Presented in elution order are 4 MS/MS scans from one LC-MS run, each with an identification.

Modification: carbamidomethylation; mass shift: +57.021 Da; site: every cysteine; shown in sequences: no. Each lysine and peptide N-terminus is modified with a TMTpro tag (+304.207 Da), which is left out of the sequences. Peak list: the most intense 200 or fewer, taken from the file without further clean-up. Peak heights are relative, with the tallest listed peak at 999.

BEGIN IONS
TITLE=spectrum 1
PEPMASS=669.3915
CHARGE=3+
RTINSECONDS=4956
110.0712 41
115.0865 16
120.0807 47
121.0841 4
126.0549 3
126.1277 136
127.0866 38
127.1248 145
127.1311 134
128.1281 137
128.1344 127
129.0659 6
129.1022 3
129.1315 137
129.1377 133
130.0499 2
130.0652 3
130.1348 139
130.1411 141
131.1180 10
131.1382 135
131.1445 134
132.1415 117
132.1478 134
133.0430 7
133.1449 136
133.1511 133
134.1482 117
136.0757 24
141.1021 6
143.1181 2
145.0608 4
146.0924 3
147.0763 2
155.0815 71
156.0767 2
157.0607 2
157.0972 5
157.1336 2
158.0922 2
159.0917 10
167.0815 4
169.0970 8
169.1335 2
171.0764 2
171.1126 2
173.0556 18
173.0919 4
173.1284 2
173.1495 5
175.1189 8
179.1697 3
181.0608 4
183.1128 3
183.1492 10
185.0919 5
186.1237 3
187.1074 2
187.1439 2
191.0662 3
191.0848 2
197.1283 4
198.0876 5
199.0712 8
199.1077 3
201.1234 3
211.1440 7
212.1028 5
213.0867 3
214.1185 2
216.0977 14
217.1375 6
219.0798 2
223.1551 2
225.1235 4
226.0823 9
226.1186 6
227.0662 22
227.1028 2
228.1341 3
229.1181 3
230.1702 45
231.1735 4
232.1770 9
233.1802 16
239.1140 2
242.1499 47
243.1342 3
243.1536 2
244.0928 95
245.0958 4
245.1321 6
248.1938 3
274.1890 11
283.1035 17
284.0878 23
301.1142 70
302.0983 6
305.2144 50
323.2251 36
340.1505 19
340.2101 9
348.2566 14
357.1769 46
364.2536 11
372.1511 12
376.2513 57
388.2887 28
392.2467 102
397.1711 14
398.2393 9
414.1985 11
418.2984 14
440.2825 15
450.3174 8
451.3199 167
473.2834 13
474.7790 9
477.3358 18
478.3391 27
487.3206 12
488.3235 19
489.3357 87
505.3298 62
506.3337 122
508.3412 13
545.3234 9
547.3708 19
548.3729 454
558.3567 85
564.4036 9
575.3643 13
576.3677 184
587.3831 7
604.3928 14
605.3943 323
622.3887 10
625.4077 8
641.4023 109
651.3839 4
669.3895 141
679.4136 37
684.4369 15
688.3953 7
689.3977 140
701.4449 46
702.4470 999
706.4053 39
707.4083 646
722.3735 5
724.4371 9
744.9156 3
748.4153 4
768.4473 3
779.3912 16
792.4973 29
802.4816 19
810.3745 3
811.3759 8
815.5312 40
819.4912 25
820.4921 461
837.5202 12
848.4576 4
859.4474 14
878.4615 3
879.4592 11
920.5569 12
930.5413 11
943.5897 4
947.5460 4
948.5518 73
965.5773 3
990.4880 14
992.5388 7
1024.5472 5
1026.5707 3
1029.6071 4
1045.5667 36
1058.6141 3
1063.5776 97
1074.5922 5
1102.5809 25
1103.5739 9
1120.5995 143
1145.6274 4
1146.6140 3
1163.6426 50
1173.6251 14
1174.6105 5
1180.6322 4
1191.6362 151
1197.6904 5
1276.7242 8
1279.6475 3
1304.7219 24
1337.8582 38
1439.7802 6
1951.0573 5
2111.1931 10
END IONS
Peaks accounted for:
y4	702.45
b4	707.41
b5	820.49
y2	548.37
y3	605.39
b3	576.37
y1	451.32
b9	1191.64
tag reporter	127.12
b8	1120.60
p³⁺	669.39
tag reporter	130.14
b4-H2O	689.40
tag reporter	130.13
tag reporter	128.13
tag reporter	129.13
tag reporter	126.13
tag reporter	133.14
tag reporter	131.14
tag reporter	127.13
tag reporter	131.14
tag reporter	132.15
tag reporter	133.15
tag reporter	129.14
tag reporter	128.13
tag reporter	134.15
tag reporter	132.14
b7	1063.58
int. QD	244.09
b2	489.34
b3-H2O	558.36
b6	948.55
int. PG	155.08
int. QDG	301.11
b1	376.25
cleaved tag	305.21
a9	1163.64
int. LQ	242.15
int. LQD	357.18
y5	815.53
int. PG-CO	127.09
a4	679.41
b7-H2O	1045.57
a5	792.50
b8-H2O	1102.58
b10	1304.72
b5-H2O	802.48
int. DG	173.06
y4-H2O	684.44
int. QD-CO	216.10
a1	348.26
b9-H2O	1173.63
int. QDGA	372.15
a6	920.56
b6-H2O	930.54
int. LQDG	414.20
int. LP-CO	183.15
a10	1276.72
int. LP	211.14
y3-H2O	587.38
int. GA	129.07
int. ML-CO	217.14
int. ML	245.13
b9-NH3	1174.61
y7	943.59
int. DG-CO	145.06
int. QD M+1	245.10
y8	1058.61
int. LS-H2O	183.11
int. LS	201.12
int. SM-CO	191.08
int. LS-CO	173.13
int. LQ M+1	243.15
int. SM	219.08
Putative peptide: ALSMLQDGALPGPK
Posterior probability: 99%

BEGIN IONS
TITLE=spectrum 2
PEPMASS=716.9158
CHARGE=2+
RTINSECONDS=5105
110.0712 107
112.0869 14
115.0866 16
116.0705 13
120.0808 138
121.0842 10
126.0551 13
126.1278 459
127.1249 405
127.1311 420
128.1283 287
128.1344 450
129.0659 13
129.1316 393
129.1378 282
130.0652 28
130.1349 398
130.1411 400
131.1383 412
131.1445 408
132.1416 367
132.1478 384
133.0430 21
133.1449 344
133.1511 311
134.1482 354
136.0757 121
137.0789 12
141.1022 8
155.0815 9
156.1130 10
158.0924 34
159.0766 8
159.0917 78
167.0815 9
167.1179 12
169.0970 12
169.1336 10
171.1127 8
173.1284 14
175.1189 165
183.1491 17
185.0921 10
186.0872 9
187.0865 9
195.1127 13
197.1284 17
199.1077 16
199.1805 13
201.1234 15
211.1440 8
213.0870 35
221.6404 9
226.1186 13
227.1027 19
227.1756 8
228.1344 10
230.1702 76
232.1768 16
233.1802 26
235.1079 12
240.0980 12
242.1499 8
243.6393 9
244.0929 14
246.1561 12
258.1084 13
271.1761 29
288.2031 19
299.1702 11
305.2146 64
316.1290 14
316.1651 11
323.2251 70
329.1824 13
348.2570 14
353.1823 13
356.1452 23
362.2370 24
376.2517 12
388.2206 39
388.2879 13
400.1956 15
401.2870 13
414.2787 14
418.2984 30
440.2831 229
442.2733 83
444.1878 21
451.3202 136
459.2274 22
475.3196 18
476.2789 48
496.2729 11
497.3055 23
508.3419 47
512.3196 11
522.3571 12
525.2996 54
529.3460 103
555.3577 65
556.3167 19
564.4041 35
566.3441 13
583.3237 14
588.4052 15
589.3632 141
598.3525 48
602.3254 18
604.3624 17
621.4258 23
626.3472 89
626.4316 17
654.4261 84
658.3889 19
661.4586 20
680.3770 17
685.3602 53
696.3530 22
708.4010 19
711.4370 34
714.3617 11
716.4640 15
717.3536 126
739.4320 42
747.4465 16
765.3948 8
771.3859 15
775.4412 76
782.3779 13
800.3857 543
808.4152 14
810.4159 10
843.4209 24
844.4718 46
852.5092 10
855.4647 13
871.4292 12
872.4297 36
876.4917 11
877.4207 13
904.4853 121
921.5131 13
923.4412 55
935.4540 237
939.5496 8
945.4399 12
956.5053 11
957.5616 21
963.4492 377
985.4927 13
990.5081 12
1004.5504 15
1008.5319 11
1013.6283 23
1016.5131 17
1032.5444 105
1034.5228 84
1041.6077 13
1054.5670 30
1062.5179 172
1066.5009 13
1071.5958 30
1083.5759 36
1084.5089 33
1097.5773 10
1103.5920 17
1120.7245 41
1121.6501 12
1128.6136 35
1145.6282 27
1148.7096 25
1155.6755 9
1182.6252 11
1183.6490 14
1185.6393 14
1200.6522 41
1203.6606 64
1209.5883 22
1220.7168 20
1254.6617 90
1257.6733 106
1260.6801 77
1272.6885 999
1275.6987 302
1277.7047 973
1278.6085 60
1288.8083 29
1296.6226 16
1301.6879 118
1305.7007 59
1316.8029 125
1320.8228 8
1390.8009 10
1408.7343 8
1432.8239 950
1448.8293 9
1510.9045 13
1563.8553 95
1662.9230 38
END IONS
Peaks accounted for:
p	1432.82
tag reporter	126.13
tag reporter	128.13
tag reporter	127.13
tag reporter	131.14
tag reporter	131.14
tag reporter	127.12
tag reporter	130.14
tag reporter	130.13
tag reporter	129.13
tag reporter	132.15
tag reporter	132.14
tag reporter	134.15
tag reporter	133.14
tag reporter	133.15
tag reporter	128.13
tag reporter	129.14
y1	175.12
b3	589.36
b5	904.49
b6	1032.54
y4	529.35
Imm-W	159.09
b4	775.44
cleaved tag	305.21
b2	476.28
y6	844.47
y1-NH3	158.09
y8	1071.60
y8-NH3	1054.57
y2-NH3	271.18
b7	1145.63
b1	362.24
y5	658.39
p-NH3²⁺	708.40
y2	288.20
a4	747.45
a6	1004.55
Imm-R-NH3	112.09
y3	401.29
y4-NH3	512.32
a5	876.49
y7-H2O	939.55
Putative peptide: GNIWEQILR
Posterior probability: 90%

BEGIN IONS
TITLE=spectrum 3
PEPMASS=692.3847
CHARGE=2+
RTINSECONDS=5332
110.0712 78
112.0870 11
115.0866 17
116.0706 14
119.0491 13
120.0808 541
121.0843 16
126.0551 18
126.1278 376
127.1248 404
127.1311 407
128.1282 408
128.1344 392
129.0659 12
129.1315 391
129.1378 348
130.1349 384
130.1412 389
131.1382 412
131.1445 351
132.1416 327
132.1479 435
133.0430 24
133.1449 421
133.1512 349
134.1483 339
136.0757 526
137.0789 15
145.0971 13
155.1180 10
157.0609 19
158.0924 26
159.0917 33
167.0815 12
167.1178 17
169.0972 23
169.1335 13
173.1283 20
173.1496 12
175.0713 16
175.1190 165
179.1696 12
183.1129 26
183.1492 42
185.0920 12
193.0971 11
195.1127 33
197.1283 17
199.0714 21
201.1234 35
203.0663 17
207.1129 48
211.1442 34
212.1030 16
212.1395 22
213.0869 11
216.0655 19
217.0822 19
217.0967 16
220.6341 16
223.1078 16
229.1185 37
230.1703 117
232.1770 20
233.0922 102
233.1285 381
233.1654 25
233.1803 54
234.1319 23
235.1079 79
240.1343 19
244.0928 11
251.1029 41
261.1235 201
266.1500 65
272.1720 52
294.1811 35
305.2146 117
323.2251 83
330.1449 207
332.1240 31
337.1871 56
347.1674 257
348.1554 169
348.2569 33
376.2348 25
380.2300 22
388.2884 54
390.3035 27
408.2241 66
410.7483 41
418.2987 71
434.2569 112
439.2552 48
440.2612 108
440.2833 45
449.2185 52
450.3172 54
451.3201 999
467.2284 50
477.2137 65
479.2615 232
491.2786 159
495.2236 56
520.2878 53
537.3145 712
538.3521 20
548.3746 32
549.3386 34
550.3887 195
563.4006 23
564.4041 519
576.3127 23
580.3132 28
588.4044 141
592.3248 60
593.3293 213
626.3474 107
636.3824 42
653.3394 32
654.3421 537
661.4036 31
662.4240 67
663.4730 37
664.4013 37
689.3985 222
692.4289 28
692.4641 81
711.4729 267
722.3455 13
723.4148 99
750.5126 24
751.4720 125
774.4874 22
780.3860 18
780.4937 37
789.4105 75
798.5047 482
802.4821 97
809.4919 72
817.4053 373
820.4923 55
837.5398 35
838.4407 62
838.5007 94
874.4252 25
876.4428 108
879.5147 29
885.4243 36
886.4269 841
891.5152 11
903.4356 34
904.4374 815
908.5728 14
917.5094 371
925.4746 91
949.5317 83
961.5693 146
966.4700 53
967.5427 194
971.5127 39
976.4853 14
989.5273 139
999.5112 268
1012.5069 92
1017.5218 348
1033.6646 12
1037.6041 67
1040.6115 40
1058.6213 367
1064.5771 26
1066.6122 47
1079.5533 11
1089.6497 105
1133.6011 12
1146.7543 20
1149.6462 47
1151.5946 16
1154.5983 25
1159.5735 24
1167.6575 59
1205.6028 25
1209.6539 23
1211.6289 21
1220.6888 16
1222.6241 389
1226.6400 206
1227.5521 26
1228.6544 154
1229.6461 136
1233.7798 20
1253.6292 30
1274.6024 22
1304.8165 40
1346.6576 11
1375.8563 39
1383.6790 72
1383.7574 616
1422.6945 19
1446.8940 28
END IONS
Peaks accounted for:
p	1383.76
Imm-F	120.08
tag reporter	132.15
tag reporter	133.14
tag reporter	131.14
tag reporter	128.13
tag reporter	127.13
tag reporter	127.12
tag reporter	128.13
tag reporter	129.13
tag reporter	130.14
tag reporter	130.13
tag reporter	126.13
tag reporter	131.14
tag reporter	133.15
tag reporter	129.14
tag reporter	134.15
tag reporter	132.14
y3	347.17
y3-NH3	330.14
y1	175.12
cleaved tag	305.21
b4	809.49
b1	418.30
b6	1037.60
b3	662.42
y8	966.47
b2	549.34
a1	390.30
y1-NH3	158.09
b8	1209.65
Imm-F M+1	121.08
y6	722.35
Imm-R-NH3	112.09
Putative peptide: IMLFIDGDR
Posterior probability: 90%

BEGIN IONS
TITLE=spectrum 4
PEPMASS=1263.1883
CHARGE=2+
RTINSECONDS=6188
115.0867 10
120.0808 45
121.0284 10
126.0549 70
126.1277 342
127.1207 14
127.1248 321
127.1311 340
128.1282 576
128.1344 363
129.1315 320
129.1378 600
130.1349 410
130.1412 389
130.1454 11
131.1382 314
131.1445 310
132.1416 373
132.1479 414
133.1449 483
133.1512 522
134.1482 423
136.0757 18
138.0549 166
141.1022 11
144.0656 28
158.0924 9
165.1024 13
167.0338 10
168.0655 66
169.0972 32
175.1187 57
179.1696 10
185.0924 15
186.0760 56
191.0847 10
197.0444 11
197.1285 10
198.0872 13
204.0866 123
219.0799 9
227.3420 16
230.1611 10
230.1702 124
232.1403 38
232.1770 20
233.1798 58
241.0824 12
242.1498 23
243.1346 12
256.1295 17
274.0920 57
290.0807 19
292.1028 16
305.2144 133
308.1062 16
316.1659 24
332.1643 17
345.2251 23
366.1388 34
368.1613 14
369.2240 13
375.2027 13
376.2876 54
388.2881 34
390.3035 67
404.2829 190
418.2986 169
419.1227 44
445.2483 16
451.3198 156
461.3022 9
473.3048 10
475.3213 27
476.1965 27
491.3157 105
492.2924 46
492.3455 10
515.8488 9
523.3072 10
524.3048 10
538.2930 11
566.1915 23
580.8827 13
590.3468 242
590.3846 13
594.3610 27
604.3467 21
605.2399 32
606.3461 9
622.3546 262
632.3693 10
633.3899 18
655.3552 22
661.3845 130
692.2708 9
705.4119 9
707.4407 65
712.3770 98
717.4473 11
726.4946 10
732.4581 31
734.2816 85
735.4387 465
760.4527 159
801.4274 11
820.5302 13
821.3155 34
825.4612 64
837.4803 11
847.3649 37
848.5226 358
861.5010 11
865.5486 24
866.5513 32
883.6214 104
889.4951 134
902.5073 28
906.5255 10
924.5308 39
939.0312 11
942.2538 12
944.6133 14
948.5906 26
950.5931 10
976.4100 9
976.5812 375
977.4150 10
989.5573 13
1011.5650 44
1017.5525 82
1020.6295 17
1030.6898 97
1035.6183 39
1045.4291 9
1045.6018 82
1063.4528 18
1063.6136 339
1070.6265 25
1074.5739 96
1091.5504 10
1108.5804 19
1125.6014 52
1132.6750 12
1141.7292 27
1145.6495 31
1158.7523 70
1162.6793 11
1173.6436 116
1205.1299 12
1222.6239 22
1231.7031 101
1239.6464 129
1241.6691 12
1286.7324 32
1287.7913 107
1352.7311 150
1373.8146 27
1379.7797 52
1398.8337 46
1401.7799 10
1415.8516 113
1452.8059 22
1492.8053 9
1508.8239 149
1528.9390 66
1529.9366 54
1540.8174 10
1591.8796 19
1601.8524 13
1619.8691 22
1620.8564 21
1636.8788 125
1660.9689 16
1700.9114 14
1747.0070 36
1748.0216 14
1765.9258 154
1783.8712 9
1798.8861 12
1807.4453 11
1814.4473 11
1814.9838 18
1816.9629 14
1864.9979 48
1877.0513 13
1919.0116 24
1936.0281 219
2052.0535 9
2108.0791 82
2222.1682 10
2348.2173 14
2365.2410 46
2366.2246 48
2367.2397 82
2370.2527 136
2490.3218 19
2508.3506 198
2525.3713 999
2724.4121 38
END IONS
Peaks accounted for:
p	2525.37
tag reporter	129.14
tag reporter	128.13
tag reporter	133.15
tag reporter	133.14
tag reporter	134.15
tag reporter	132.15
tag reporter	130.13
tag reporter	130.14
tag reporter	132.14
tag reporter	128.13
tag reporter	126.13
tag reporter	127.13
tag reporter	127.12
tag reporter	129.13
tag reporter	131.14
tag reporter	131.14
b3	590.35
y18	1936.03
b1	418.30
b5	760.45
y16	1765.93
y12	1352.73
y14	1508.82
b6	889.50
cleaved tag	305.21
b4	661.38
y11	1239.65
y15	1636.88
b9	1173.64
y6	712.38
b8	1074.57
b7	1017.55
y20	2108.08
a1	390.30
y7	825.46
y1	175.12
y10	1125.60
y17	1865.00
y4	492.29
Imm-F	120.08
y9	1011.57
y8	924.53
y2	232.14
b10	1286.73
a9	1145.65
a5	732.46
b2	475.32
y18-NH3	1919.01
y3	345.23
y5	655.36
y11-NH3	1222.62
y10-NH3	1108.58
a4	633.39
Imm-Y	136.08
int. GYF	368.16
b14	1700.91
tag reporter	127.12
b13	1601.85
a7	989.56
a6	861.50
tag reporter	130.15
y1-NH3	158.09
Putative peptide: LGDAVEQGVINNSVLGYFIGR
Posterior probability: 99%

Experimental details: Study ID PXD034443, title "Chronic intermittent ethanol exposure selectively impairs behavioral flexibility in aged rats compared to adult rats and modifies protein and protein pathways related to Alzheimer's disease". organism=Rattus norvegicus. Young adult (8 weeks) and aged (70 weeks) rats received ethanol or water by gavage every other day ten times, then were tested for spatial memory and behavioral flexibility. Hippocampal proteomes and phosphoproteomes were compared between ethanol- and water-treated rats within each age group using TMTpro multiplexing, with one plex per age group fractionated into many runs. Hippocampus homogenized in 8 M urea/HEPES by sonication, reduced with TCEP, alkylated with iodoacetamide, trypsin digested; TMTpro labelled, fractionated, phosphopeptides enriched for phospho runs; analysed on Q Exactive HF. Sample conditions: material: hippocampus; time: young adult (8 weeks old at start); tmt mix: ethanol gavage and water gavage rats; fraction: 13. Cleaved with trypsin. Data acquired on Q Exactive HF.